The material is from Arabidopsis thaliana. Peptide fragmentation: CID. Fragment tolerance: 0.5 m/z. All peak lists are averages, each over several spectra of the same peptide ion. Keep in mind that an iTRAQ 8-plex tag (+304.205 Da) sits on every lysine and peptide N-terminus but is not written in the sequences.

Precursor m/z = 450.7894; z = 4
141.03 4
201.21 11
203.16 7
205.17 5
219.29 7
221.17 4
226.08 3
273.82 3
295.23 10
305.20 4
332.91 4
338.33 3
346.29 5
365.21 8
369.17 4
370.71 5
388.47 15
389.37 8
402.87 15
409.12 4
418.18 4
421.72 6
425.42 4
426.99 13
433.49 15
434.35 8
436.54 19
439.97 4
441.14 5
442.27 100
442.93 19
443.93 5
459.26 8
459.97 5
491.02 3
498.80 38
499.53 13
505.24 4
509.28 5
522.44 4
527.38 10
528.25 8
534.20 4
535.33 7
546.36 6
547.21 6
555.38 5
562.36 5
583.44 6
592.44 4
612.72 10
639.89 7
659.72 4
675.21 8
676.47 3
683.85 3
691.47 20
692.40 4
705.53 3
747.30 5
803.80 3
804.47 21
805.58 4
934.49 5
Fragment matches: 442.27 -> y2^2, 498.80 -> y3^2, 505.24 -> b2, 691.47 -> b4, 346.29 -> b4^2, 804.47 -> b5, 402.87 -> b5^2, 459.26 -> b6^2, 433.49 -> y1-H2O or y2-H2O^2, 692.40 -> b4+i, 805.58 -> b5+i
Sequence: EAADLIKK
Match confidence: 99%
Not ruled out: none
Bond coverage: 4 of 7
Organism: Arabidopsis thaliana
Order taken from the database: E1-A2, A3-D4